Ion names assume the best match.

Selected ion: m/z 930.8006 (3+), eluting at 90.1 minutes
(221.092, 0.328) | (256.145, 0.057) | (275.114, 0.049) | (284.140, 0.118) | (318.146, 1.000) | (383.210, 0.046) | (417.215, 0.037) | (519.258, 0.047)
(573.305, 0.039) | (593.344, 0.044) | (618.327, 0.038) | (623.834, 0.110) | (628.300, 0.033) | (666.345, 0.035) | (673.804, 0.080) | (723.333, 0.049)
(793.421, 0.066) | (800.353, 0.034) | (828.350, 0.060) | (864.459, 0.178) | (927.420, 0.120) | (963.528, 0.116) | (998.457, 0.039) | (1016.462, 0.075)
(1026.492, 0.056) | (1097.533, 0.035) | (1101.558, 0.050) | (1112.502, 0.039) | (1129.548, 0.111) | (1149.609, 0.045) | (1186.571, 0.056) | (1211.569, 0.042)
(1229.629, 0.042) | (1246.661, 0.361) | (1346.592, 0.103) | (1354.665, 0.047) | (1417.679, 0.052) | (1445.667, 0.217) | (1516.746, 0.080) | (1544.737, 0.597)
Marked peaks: 1544.737 b14+, 1246.661 y10+, 221.092 b2+, 1445.667 b13+, 864.459 y7+, 284.140 int PW, 963.528 y8+, 1129.548 b10+, 623.834 y10++, 1346.592 b12+, 1516.746 a14+, 673.804 b12++, 1016.462 b9+, 793.421 y6+, 256.145 int PW-CO, 1186.571 b11+, 1026.492 b19-NH3++, 1417.679 a13+, 1101.558 a10+, 723.333 b13++, 519.258 b5+, 383.210 int VPW, 1149.609 y9+, 593.344 y4+, 1229.629 y10-NH3+, 998.457 b9-H2O+, 618.327 b6+
Peptide candidates:
- YGLNAVC[Carbamidomethyl]THLGC[Carbamidomethyl]VVPWVAAENK[Carbamidomethyl]FK - 65%
- YGLNAVC[Carbamidomethyl]THLGC[Carbamidomethyl]VVPWVAAENKFK[Carbamidomethyl] - 5%

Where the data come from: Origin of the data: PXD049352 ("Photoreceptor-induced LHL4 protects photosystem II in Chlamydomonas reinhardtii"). In terms of species, the sample is from Chlamydomonas reinhardtii. For digestion, trypsin was used. Mass spectrometer used: Orbitrap Exploris 480.